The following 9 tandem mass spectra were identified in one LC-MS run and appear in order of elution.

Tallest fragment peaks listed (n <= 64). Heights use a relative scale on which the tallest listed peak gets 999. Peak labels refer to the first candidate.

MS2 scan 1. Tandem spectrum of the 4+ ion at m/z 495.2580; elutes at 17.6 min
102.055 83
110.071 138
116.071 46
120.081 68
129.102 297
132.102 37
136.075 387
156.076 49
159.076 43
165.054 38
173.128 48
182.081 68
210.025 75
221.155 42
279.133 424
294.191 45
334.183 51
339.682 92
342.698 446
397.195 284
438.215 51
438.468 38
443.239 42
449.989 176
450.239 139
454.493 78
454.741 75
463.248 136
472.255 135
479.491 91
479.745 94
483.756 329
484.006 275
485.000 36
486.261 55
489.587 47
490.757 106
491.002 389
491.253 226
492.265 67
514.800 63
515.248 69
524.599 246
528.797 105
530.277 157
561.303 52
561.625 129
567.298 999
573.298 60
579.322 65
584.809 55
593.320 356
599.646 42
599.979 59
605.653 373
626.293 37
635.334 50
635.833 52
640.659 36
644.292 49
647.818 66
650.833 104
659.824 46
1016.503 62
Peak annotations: y1 182.08, y2 279.13, y5++ 339.68, y6++ 397.20, y11++ 647.82, b3++ 221.16, b5++ 342.70, b8++ 472.26, b9++ 528.80, b10++ 593.32, b11++ 650.83, b12+++ 486.26, b13+++ 524.60, b14+++ 567.30, b15+++ 599.65, b5-NH3++ 334.18, b8-H2O++ 463.25, b10-NH3++ 584.81, precursor-H2O++++ 490.76, precursor-NH3++++ 491.00, internal AS 159.08, imm E 102.06, imm Y 136.08, precursor-NH3++++ 13C 491.25, b15+++ 13C 599.98
Best candidate: RKRQDTASLEDRDKPY
Probability: 99%
Mods: none
Chemical formula: C82H136N28O29
Cleavages seen: 10 of 15
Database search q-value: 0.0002

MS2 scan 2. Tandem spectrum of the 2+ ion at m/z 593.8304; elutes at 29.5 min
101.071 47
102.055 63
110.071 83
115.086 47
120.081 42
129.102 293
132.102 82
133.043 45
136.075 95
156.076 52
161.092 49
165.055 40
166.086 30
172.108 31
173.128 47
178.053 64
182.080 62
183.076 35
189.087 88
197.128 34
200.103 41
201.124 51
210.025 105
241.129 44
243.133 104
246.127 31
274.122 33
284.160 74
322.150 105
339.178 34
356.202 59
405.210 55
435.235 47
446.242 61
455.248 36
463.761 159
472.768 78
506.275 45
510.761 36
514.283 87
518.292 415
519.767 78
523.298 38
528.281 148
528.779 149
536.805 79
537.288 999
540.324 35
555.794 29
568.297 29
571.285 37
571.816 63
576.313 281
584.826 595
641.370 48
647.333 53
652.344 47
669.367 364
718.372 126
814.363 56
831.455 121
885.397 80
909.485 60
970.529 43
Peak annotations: y1 132.10, y4 518.29, y5 647.33, y6 718.37, y7 831.46, b2 200.10, b3 356.20, b5 540.32, b6 669.37, b8++ 463.76, b9++ 528.28, y2-H2O 243.13, y8-NH3 970.53, b2-NH3 183.08, b3-NH3 339.18, b5-NH3 523.30, b6-NH3 652.34, b8-NH3 909.49, b8-NH3++ 455.25, b9-NH3++ 519.77, a1 101.07, a2 172.11, a6 641.37, precursor-H2O++ 584.83, imm E 102.06, b9++ 13C 528.78
Best candidate: QARLAETREL
Probability: 99%
Mods: none
Chemical formula: C49H87N17O17
Cleavages seen: 7 of 9
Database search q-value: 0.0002

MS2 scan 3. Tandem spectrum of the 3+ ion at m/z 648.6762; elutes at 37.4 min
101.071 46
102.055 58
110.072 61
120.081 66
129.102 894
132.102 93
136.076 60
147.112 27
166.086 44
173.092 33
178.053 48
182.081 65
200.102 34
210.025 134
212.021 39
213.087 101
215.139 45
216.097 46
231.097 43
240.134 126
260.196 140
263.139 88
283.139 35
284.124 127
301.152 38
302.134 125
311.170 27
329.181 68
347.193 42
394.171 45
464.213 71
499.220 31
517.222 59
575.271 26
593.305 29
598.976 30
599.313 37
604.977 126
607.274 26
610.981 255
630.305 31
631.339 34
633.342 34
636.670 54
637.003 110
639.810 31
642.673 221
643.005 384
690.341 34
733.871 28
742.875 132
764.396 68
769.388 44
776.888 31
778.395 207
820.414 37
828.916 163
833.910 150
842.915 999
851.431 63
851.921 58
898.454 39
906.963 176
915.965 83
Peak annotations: y1 132.10, y2 260.20, b12++ 742.88, b13++ 778.40, b14++ 842.92, b15++ 906.96, b12-H2O++ 733.87, b13-H2O++ 769.39, b14-H2O++ 833.91, b15-NH3++ 898.45, a1 102.06, a2 215.14, precursor-H2O+++ 642.67, precursor-NH3+++ 643.01, internal AQ 200.10, internal QS 216.10, internal AEK-H2O 311.17, internal AEK 329.18, imm Q 101.07
Best candidate: ELEQERKRAQSEAEKL
Probability: 90%
Mods: none
Chemical formula: C80H138N26O30
Cleavages seen: 4 of 15
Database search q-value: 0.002

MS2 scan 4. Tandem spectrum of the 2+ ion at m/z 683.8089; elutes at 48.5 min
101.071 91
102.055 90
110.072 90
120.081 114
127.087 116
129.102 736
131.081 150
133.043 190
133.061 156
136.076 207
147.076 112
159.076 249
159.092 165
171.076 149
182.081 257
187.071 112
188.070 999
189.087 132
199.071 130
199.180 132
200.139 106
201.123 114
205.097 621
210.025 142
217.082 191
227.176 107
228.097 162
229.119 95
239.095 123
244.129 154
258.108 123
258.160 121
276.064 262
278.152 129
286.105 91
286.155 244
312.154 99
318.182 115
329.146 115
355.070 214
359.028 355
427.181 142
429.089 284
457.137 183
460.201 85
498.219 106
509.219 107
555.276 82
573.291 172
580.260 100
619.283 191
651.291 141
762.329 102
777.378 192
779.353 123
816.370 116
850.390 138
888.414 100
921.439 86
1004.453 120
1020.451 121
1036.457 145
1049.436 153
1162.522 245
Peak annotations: y1 205.10, y2 318.18, y6 777.38, b2 159.08, b10 1049.44, b11 1162.52, y7-NH3 888.41, b3-H2O 228.10, b4-H2O 329.15, a2 131.08, internal SEDK 460.20, imm Q 101.07, imm E 102.06, imm W 159.09
Best candidate: ASSTDQSEDKIW
Probability: 90%
Mods: none
Chemical formula: C57H87N15O24
Cleavages seen: 4 of 11
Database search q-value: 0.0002

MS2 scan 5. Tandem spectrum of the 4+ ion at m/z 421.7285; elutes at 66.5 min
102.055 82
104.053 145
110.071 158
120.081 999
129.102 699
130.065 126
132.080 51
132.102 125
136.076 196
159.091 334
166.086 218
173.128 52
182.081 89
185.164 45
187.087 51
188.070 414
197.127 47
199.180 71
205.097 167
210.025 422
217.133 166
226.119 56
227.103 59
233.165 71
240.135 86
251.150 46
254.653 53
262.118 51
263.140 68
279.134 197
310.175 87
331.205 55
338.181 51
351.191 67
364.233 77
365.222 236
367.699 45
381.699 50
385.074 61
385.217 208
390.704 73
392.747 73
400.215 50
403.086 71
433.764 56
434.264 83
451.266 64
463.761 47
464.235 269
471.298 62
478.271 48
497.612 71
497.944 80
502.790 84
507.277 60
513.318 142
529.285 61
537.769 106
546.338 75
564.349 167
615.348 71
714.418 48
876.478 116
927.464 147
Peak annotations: y1 166.09, y5++ 351.19, y7 927.46, y7++ 464.24, y8++ 537.77, b3 385.22, b4 513.32, imm E 102.06, imm H 110.07, imm F 120.08
Best candidate: RLDKPFPELREHF
Probability: 99%
Mods: none
Chemical formula: C78H118N22O20
Cleavages seen: 6 of 12
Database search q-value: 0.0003

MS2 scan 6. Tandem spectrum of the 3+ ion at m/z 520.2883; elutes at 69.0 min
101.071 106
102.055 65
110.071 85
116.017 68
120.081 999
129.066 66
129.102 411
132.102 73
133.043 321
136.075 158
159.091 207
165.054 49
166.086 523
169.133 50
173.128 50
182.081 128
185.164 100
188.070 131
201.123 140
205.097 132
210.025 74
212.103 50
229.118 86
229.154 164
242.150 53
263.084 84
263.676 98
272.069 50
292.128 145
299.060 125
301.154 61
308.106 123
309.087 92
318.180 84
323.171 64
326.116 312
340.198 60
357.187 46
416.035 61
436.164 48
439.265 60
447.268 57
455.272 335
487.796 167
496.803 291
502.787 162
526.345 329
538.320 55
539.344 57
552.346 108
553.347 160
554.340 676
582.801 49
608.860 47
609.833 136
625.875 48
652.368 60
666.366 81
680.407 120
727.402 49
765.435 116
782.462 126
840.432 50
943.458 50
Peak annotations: y1 166.09, y2 326.12, b4 455.27, b5 554.34, b7 765.44, b8++ 447.27, b9++ 496.80, b10++ 553.35, y2-H2O 308.11, y3-H2O 436.16, b9-H2O++ 487.80, b11-NH3++ 608.86, a5 526.35, internal PN 212.10, internal IQ 242.15, internal PNK 340.20, internal VPNK 439.27, internal PNKVI 552.35, internal PNKVIQ 680.41, imm Q 101.07, imm F 120.08, imm C(cam) 133.04
Best candidate: LRANVPNKVIQC(cam)F
Probability: 99%
Mods: carbamidomethylation on C12
Chemical formula: C69H115N21O18S
Cleavages seen: 8 of 12
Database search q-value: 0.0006

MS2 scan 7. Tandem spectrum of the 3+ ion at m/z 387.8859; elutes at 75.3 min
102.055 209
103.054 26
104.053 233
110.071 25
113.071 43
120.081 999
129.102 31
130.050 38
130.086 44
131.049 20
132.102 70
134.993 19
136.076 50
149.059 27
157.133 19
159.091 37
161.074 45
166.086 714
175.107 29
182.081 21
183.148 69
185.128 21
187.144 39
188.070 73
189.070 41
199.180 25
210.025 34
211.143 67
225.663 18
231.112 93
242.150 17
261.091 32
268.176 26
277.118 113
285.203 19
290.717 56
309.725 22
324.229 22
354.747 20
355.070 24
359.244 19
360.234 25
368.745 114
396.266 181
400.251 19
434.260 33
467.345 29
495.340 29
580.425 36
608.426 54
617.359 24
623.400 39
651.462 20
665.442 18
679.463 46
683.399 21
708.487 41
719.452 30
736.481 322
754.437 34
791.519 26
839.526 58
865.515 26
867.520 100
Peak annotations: y1 166.09, b2 285.20, b4 495.34, b5 608.43, b6 679.46, b7 736.48, b7++ 368.75, b8 867.52, b8++ 434.26, y2-H2O 277.12, b2-NH3 268.18, b7-NH3 719.45, b7-NH3++ 360.23, a4 467.35, a5 580.43, a6 651.46, a7 708.49, a8 839.53, internal IA-CO 157.13, internal GM-CO 161.07, internal PI-CO 183.15, internal IA 185.13, internal GM 189.07, internal PI 211.14, internal IAG 242.15, internal ME 261.09, internal PII 324.23, imm E 102.06, imm M 104.05, imm F 120.08
Best candidate: KRPIIAGMEF
Probability: 99%
Mods: none
Chemical formula: C53H88N14O13S
Cleavages seen: 7 of 9
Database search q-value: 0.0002

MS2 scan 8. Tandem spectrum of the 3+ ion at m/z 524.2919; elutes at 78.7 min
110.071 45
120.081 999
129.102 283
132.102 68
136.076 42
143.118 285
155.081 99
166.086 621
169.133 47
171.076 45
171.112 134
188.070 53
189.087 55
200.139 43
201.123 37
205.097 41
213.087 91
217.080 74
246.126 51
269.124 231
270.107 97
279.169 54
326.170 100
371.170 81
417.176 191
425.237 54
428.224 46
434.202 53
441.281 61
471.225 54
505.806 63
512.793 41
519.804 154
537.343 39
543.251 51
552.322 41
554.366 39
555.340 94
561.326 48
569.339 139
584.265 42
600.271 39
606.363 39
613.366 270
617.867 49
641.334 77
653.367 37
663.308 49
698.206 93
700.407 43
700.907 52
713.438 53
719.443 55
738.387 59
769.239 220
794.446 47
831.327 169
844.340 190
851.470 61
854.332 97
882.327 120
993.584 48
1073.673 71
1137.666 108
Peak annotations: y1 166.09, y4 434.20, b6 713.44, b9++ 519.80, b10 1137.67, b10++ 569.34, b11++ 617.87, y4-NH3 417.18, b10-CH4SO 1073.67, internal PGN 269.12, internal PDL 326.17, internal VPDL 425.24, imm F 120.08
Best candidate: IKM(ox)KPVPDLVPGNF
Probability: 90%
Mods: oxidation on M3
Chemical formula: C73H119N17O19S
Cleavages seen: 5 of 13
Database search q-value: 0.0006

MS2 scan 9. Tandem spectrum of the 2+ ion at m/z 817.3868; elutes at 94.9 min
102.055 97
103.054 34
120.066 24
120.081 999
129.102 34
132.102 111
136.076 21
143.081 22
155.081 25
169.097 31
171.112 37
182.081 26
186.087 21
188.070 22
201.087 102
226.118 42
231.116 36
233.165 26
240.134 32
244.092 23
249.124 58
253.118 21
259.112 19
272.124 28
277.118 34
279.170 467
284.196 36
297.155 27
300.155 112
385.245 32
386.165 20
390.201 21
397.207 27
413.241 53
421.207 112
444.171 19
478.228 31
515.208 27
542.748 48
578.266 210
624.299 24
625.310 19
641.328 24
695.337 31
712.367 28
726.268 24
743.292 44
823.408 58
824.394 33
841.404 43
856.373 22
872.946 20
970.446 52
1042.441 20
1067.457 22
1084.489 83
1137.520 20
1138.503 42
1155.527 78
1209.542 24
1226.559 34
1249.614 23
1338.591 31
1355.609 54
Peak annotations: y1 132.10, y2 279.17, b2 171.11, b3 300.16, b4 413.24, b7 641.33, b8 712.37, b9 841.40, b10 970.45, b11 1084.49, b12 1155.53, b13 1226.56, b14 1355.61, y3-H2O 390.20, b7-NH3 624.30, b8-NH3 695.34, b11-NH3 1067.46, b12-H2O 1137.52, b12-NH3 1138.50, b13-NH3 1209.54, b14-NH3 1338.59, a4 385.25, internal AA 143.08, internal NA 186.09, internal AE 201.09, internal EN 244.09, internal EF-CO 249.12, internal AAE 272.12, internal EF 277.12, internal ENAA 386.17, internal NAEE 444.17, imm E 102.06, imm F 120.08
Best candidate: IGEIGGNAEENAAEFL
Probability: 99%
Mods: none
Chemical formula: C70H108N18O27
Cleavages seen: 12 of 15
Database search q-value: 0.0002

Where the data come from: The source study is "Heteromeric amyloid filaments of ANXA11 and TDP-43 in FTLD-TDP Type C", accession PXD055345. Derived from Homo sapiens. Experimental condition: material: prefrontal cortex, sarkosyl-insoluble filament extract; clinical group: FTLD-TDP type C; extract: sarkosyl-insoluble, chymotrypsin digest; fraction: 1. Enzymatic digestion was performed using chymotrypsin. Setup: Q Exactive Plus, HCD.